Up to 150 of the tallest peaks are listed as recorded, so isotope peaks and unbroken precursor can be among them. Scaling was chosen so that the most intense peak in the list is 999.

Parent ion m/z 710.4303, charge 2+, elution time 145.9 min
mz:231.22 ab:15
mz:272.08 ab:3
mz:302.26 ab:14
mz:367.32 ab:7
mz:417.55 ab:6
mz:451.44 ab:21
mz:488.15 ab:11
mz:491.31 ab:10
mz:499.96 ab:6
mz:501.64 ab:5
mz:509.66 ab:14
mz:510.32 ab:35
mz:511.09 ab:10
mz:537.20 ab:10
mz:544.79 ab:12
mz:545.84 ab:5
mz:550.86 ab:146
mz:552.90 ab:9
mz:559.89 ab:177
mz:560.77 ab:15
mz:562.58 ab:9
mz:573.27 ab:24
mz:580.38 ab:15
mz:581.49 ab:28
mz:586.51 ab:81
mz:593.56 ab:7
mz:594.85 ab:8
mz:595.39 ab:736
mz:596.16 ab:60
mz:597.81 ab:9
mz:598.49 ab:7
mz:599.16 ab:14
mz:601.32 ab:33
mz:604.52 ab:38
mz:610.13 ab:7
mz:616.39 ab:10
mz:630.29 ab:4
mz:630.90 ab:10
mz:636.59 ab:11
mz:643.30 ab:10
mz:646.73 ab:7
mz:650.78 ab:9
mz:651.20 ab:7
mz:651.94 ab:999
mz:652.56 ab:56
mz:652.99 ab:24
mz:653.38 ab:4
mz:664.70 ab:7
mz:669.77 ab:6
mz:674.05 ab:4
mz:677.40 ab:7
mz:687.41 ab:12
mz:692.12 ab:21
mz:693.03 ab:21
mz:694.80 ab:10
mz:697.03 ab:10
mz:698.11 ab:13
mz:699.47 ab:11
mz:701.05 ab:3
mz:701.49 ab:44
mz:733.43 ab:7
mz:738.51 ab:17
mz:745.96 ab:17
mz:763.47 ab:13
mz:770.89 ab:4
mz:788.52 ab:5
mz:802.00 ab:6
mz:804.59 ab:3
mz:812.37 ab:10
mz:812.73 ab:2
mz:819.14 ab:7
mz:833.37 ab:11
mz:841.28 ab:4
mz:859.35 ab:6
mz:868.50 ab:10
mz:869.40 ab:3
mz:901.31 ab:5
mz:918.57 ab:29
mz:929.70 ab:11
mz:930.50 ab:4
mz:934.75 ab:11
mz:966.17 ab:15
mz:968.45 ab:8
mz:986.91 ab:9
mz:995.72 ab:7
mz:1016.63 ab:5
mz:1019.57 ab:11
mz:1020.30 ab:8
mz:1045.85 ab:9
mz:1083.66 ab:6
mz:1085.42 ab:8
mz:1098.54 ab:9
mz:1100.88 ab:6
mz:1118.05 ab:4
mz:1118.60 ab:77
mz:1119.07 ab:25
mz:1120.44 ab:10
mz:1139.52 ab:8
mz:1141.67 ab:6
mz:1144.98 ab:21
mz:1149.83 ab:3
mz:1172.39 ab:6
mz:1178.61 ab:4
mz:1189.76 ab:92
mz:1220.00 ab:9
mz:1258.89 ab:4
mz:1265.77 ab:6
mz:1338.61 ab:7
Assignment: [+304.2071]-WISLNTVALV
Chance of being right: 0.90
Competing matches: none found
Mods: a TMTpro tag on the N-terminus
Cleavages seen: 4 of 9
Precursor neutral mass: 1418.846 Da
Assigned peaks:
- 586.51: b(2)-H2O
- 604.52: b(2)
- 701.49: precursor-H2O²⁺
- 918.57: b(5)
- 1118.60: b(7)
- 1189.76: b(8)

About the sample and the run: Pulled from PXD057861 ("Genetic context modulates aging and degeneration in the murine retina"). Source species: Mus musculus. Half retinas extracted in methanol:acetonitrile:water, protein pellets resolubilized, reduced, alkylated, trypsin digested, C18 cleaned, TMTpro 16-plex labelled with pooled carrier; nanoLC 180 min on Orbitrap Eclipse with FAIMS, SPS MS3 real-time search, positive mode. Experimental condition: material: retina; mixed conditions: nine mouse strains at 4, 12 and 18 months, both sexes, plus pooled carrier channel. The protein sample was treated with trypsin for digestion. MS instrument: Orbitrap Eclipse | fragmentation: CID. Expect fragment mass errors of up to 0.5 m/z.